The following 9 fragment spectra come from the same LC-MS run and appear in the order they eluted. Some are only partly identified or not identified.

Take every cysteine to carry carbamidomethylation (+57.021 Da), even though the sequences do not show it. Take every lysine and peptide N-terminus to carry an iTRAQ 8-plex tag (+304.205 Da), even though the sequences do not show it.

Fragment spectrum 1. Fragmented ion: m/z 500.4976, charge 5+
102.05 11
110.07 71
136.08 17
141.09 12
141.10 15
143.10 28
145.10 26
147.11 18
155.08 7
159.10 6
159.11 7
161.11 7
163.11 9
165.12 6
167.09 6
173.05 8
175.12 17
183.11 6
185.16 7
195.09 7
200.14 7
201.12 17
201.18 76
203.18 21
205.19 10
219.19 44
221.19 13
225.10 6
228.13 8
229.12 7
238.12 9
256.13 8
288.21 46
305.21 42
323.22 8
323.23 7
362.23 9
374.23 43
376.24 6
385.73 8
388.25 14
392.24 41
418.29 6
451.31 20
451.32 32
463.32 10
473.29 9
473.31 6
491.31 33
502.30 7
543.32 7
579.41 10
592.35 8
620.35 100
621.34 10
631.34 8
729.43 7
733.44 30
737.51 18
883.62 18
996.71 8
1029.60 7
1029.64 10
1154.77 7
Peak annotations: {"451.32": "y1", "883.62": "y2", "996.71": "y3", "1154.77": "y5", "392.24": "b1", "491.31": "b2", "620.35": "b3", "733.44": "b4", "473.29": "b2-18", "463.32": "a2", "592.35": "a3", "238.12": "int PGT-18", "256.13": "int PGT", "102.05": "immonium E"}
Top candidate: SVEIVEGN[Deamidated]GGPGTIKK
Probability correct: 85%
Close rivals: none of these, probability 15%

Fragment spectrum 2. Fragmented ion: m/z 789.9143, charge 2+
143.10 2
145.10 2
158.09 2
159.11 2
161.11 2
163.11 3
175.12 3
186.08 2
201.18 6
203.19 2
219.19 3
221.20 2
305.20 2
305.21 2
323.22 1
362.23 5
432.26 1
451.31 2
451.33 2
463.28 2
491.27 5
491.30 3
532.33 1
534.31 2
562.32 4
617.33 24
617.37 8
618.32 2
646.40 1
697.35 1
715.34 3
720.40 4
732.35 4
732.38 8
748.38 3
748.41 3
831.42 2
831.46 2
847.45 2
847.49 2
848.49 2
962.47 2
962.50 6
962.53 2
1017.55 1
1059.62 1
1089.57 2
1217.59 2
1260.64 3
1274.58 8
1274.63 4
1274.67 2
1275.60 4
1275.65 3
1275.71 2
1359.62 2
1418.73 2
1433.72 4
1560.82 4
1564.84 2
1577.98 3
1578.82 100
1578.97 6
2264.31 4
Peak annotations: {"175.12": "y1", "432.26": "y4", "617.33": "y6", "732.35": "y7", "831.42": "y8", "1217.59": "y11", "362.23": "b1", "491.27": "b2", "562.32": "b3", "748.38": "b4", "847.45": "b5", "962.50": "b6", "158.09": "y1-17", "715.34": "y7-17", "463.28": "a2", "534.31": "a3", "720.40": "a4"}
Top candidate: GEAWVN[Deamidated]GQSIGR
Probability correct: 90%

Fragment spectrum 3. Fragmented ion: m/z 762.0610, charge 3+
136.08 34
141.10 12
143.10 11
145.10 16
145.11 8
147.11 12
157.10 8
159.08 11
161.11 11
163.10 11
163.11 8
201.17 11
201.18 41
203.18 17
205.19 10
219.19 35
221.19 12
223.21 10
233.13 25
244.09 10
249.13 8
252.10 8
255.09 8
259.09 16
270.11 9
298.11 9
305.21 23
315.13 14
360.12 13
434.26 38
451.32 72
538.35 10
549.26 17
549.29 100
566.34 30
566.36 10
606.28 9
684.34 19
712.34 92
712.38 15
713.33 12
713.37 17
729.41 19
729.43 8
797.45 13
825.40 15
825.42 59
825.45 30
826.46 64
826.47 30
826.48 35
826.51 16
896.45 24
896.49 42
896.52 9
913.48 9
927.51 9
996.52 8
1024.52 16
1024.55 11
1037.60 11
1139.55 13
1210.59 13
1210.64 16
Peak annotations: {"451.32": "y1", "566.34": "y2", "729.41": "y3", "826.46": "y4", "927.51": "y5", "434.26": "b1", "549.29": "b2", "712.34": "b3", "825.42": "b4", "896.45": "b5", "1024.52": "b6", "1139.55": "b7", "1210.59": "b8", "712.38": "y3-17", "684.34": "a3", "244.09": "int QN[Deamidated]", "136.08": "immonium Y", "305.21": "tag ion"}
Top candidate: EDYLAQN[Deamidated]AFTPYDK
Probability correct: 98%

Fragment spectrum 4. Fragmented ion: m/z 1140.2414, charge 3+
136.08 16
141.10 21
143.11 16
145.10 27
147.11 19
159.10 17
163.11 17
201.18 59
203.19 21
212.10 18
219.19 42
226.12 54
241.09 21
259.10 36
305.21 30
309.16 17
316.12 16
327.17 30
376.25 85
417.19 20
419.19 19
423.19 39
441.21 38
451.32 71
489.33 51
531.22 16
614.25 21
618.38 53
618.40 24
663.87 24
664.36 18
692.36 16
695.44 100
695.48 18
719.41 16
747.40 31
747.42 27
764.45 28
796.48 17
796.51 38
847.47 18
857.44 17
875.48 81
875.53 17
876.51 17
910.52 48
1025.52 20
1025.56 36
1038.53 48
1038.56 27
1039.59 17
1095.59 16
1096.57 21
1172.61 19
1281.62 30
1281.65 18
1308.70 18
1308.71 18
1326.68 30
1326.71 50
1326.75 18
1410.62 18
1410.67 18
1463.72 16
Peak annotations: {"451.32": "y1", "695.44": "y3", "796.48": "y4", "910.52": "y5", "1025.56": "y6", "1172.61": "y7", "1326.71": "y9", "376.25": "b1", "489.33": "b2", "618.38": "b3", "747.42": "b4", "875.48": "b5", "1038.53": "b6", "1281.62": "b9", "1410.67": "b10", "1308.70": "y9-18", "212.10": "int NP", "316.12": "int GEE", "441.21": "int PQTN", "531.22": "int PGFN[Deamidated]N", "136.08": "immonium Y"}
Top candidate: ALEEQYGGEEELPQTNPGFN[Deamidated]NTPFK
Probability correct: 90%
Close rivals: ALEEQYGGEEELPQTNPGFNN[Deamidated]TPFK, probability 5%
The peaks do not settle the modification site.

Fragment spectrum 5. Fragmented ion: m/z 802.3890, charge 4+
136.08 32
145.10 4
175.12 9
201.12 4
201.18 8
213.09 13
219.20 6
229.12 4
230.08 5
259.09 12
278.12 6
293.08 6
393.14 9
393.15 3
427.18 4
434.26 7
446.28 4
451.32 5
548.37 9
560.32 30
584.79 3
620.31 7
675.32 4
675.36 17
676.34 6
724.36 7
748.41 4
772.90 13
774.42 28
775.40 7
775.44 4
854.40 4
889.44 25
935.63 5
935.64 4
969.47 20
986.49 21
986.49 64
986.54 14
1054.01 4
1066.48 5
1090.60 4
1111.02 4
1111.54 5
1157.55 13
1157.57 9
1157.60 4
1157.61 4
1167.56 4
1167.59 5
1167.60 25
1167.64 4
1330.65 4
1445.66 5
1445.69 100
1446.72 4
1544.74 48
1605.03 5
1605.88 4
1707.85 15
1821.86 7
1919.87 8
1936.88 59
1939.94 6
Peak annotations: {"175.12": "y1", "446.28": "y4", "560.32": "y5", "774.42": "y7", "889.44": "y8", "986.49": "y9", "1157.55": "y11", "434.26": "b1", "620.31": "b3", "1167.59": "b7", "1330.65": "b8", "1445.69": "b9", "1544.74": "b10", "1707.85": "b11", "854.40": "b11^2", "1821.86": "b12", "1936.88": "b13", "1054.01": "b15^2", "1111.02": "b16^2", "969.47": "y9-17", "1919.87": "b13-17", "201.12": "int SL", "213.09": "int PD", "230.08": "int ND", "278.12": "int YN", "393.14": "int YND", "427.18": "int PDVD", "136.08": "immonium Y"}
Top candidate: EADRIYDYDVYNDLGNPDVDNSLAR
Probability correct: 99%

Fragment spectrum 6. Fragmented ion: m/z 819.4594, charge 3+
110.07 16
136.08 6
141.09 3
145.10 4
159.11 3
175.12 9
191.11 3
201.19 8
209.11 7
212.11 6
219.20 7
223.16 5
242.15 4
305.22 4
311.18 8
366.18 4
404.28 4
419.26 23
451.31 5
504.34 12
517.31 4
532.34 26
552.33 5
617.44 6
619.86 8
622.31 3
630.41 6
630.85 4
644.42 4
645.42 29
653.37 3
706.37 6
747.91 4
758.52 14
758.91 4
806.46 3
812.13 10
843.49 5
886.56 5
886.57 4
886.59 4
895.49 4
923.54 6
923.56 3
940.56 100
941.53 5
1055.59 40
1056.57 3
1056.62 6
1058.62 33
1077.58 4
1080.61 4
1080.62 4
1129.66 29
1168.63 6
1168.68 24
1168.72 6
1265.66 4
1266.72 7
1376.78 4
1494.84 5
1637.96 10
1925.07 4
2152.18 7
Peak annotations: {"175.12": "y1", "517.31": "y4", "630.41": "y5", "940.56": "y8", "1055.59": "y9", "1168.68": "y10", "653.37": "y11^2", "1376.78": "y12", "1925.07": "y17", "419.26": "b1", "532.34": "b2", "645.42": "b3", "758.52": "b4", "886.57": "b5", "1080.61": "b7", "758.91": "b11^2", "923.54": "y8-17", "504.34": "a2", "617.44": "a3", "209.11": "int AH", "212.11": "int PN", "242.15": "int LQ", "110.07": "immonium H", "305.22": "tag ion"}
Top candidate: NLILQGDAHIDPNVLQLTR with a sodium ion in place of a proton (+21.982 Da); the site is not settled
Probability correct: 90%

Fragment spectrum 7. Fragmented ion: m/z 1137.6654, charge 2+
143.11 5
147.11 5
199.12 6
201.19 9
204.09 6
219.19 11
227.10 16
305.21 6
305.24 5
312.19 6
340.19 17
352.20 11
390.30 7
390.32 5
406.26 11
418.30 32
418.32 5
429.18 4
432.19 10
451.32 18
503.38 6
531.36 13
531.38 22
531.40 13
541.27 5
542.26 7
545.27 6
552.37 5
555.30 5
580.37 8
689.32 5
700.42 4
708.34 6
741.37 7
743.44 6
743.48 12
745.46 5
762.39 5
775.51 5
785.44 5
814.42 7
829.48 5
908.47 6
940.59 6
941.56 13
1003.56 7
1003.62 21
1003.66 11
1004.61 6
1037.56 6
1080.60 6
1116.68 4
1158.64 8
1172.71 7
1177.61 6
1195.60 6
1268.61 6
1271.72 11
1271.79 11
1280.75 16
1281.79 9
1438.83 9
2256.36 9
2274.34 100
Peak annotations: {"451.32": "y1", "580.37": "y2", "1003.62": "y6", "1116.68": "y7", "418.30": "b1", "531.38": "b2", "1158.64": "b8", "1271.72": "b9", "390.30": "a1", "503.38": "a2", "2274.34": "prec"}
Top candidate: ILPN[Deamidated]GTAWIPNLVEK
Probability correct: 70%
Close rivals: none of these, probability 30%

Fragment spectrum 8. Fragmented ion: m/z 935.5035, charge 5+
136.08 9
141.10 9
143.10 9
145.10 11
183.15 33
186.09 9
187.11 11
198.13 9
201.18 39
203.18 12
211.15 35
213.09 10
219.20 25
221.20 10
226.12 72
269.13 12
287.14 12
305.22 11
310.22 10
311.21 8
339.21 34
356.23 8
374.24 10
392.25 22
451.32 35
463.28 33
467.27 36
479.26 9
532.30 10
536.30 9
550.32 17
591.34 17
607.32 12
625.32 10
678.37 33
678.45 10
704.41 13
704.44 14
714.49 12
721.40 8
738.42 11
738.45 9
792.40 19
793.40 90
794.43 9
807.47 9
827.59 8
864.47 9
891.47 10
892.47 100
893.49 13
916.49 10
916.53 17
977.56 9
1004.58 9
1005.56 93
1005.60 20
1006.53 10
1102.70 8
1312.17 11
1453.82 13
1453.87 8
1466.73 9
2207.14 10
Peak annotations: {"451.32": "y1", "311.21": "y3^2", "678.45": "y4", "1453.82": "y10", "2207.14": "y16", "392.25": "b1", "463.28": "b2", "550.32": "b3", "678.37": "b4", "793.40": "b5", "892.47": "b6", "1005.56": "b7", "532.30": "b3-18", "864.47": "a6", "977.56": "a7", "310.22": "int VIP", "339.21": "int IPQ", "136.08": "immonium Y"}
Top candidate: SASQN[Deamidated]VIPQLQSALPLVGQTEFNTFEDVRDLYEGGIK
Probability correct: 90%

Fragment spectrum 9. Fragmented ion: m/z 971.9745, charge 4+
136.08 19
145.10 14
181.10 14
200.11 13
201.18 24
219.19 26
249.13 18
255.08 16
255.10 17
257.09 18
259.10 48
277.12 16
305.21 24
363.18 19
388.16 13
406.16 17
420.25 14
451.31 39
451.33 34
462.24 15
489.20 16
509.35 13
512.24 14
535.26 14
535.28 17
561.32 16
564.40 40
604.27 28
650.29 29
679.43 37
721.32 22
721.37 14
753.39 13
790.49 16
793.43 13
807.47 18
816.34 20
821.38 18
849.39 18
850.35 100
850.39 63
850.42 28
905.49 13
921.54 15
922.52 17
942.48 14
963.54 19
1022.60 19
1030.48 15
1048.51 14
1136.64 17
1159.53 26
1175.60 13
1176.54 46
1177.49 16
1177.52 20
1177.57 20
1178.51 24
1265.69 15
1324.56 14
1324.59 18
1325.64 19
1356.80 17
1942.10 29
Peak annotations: {"451.33": "y1", "564.40": "y2", "679.43": "y3", "807.47": "y4", "921.54": "y5", "1022.60": "y6", "1136.64": "y7", "535.26": "b2", "650.29": "b3", "721.32": "b4", "1177.52": "b8", "1324.59": "b9", "406.16": "int EFE", "604.27": "int PTEFE", "305.21": "tag ion"}
Top candidate: DN[Deamidated]DAEPTEFEETVAQYVFDLENTNQDLK via the M+1 peak
Probability correct: 80%
Close rivals: none of these, probability 20%

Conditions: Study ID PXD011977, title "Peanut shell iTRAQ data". Sample source (organism): Arachis hypogaea. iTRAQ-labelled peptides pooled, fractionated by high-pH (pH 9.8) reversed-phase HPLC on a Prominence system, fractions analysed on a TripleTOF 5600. Sample details: run type: fraction series; material: shell; extract: high-pH reversed-phase peptide fraction; itraq channels: mixed treatment conditions. Digestion enzyme: trypsin. The measurements were made on TripleTOF 5600.